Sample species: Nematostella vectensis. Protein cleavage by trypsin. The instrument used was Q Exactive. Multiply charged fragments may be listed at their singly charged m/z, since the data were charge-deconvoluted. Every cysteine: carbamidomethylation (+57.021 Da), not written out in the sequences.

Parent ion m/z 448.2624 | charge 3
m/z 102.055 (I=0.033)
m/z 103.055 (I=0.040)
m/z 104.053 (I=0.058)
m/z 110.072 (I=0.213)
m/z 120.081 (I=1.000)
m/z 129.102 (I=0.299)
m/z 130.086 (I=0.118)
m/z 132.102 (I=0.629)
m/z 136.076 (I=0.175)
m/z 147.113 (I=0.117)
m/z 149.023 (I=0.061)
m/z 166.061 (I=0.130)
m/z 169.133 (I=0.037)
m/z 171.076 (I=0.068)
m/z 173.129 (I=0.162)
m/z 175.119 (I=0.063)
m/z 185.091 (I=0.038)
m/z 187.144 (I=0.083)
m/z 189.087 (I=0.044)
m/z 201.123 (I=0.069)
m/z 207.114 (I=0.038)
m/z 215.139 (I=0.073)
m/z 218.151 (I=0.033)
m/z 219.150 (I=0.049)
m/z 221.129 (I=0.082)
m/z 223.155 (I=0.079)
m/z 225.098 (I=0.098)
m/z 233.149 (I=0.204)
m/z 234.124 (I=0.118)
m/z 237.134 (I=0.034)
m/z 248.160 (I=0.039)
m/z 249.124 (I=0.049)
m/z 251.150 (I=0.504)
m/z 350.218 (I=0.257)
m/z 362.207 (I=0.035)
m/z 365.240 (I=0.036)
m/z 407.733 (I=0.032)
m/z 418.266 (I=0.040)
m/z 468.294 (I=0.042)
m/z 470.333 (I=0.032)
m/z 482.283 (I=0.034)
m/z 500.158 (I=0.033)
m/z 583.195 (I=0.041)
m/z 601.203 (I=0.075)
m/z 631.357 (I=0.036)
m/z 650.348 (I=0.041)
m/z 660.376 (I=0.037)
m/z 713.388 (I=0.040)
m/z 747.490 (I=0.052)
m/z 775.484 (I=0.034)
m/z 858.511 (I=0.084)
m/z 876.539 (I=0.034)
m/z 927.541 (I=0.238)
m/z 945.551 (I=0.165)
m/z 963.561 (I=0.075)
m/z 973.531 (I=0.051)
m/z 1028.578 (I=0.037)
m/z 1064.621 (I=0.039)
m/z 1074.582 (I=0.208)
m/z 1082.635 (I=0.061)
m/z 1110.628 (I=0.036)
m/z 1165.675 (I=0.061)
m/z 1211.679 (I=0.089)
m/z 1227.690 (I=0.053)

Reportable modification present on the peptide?
Nope.

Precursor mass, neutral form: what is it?
(m/z − 1.00728) × 3 = 1341.765 Da.

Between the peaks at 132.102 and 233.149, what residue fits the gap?
Taking the difference yields 101.047, in agreement with threonine (T), residue mass 101.048.

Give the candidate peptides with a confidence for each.
LHVKPSISTFTL
Probability: 0.99

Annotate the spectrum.
Imm-H: 110.072
Imm-F: 120.081
y1+: 132.102
int. ST-H2O: 171.076
int. SI-CO: 173.129
int. PS: 185.091
int. ST: 189.087
int. SI: 201.123
y2-H2O+: 215.139
int. TF-CO: 221.129
a2+: 223.155
y2+: 233.149
int. HV: 237.134
int. TF: 249.124
b2+: 251.150
b3+: 350.218
y3-H2O+: 362.207
b9++: 482.283
a7+: 747.490
b7+: 775.484
b9-H2O+: 945.551
b9+: 963.561
a10+: 1082.635
b10+: 1110.628
b11+: 1211.679

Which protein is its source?
Vitellogenin (NEMVEDRAFT_v1g205229, A7S177), residues 956 to 967.

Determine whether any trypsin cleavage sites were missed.
The peptide contains none.

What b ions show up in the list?
b2, b3, b7, b9, b10 and b11.

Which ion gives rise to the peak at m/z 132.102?
For m/z 132.102, the assignment is y1+: the last residue (L), charge 1+.